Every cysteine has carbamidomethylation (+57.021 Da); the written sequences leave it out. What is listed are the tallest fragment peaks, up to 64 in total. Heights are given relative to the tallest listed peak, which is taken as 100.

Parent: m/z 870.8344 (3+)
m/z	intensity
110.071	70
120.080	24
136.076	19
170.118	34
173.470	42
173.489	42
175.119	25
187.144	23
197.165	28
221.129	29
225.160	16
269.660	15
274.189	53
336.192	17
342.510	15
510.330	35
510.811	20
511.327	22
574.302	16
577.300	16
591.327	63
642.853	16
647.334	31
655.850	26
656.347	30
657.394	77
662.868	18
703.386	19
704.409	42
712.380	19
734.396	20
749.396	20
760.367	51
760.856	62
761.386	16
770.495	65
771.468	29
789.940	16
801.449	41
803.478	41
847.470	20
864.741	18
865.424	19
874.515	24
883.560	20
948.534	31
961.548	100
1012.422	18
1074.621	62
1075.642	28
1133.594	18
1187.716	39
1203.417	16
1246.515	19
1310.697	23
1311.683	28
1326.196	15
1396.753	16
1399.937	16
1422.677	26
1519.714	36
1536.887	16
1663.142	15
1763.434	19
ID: TFNK[hydroxyisobutyryl]VLGHVNNILISAVLPTAFR (possible)
Measured neutral mass: 2609.481 Da
Labelled peaks:
mz,ion
110.07,Imm-H
120.08,Imm-F
175.12,y1
221.13,a2
574.30,y5-17
577.30,b4
591.33,y5
647.33,b11-17^2
655.85,b11^2
656.35,b11^2+i
703.39,b12-18^2
704.41,y6
712.38,b12^2
803.48,y7
874.52,y8
961.55,y9
1074.62,y10
1187.72,y11
1310.70,b11

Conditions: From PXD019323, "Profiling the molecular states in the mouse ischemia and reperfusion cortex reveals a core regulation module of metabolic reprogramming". Species sampled: Mus musculus. Enzymatic digestion was performed using trypsin. Mass spectrometer: Q Exactive Plus. Fragmentation method: HCD.